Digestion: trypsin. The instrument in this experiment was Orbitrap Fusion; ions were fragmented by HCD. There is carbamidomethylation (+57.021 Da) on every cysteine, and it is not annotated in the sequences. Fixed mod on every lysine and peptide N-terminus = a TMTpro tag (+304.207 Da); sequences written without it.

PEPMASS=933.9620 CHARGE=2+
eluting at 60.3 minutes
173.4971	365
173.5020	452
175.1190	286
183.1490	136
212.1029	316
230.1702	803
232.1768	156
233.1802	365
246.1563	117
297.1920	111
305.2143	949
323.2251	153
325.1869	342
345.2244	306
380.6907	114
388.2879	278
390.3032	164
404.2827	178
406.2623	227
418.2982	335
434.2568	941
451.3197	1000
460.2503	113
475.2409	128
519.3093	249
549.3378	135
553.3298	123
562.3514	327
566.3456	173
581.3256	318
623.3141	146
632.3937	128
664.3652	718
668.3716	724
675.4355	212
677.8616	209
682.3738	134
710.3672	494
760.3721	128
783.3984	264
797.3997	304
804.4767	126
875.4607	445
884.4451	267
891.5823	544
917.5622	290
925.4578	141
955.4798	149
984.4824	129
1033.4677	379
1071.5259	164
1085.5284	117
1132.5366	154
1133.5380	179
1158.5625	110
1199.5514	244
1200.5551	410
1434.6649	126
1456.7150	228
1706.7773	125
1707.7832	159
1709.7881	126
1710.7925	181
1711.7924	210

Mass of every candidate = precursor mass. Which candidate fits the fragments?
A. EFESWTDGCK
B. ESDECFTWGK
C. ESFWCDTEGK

The answer is A, EFESWTDGCK. Matched b and y ions per candidate: 9 for A, 2 for B and 3 for C.

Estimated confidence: very high, 99%
Interpreted peaks: y1 (451.3197), intact tag (305.2143), b1 (434.2568), y3 (668.3716), b3 (710.3672), b2 (581.3256), b4 (797.3997), y5 (884.4451), y4 (783.3984), b7 (1199.5514), a1 (406.2623), precursor-17^2 (925.4578), a3 (682.3738), a2 (553.3298)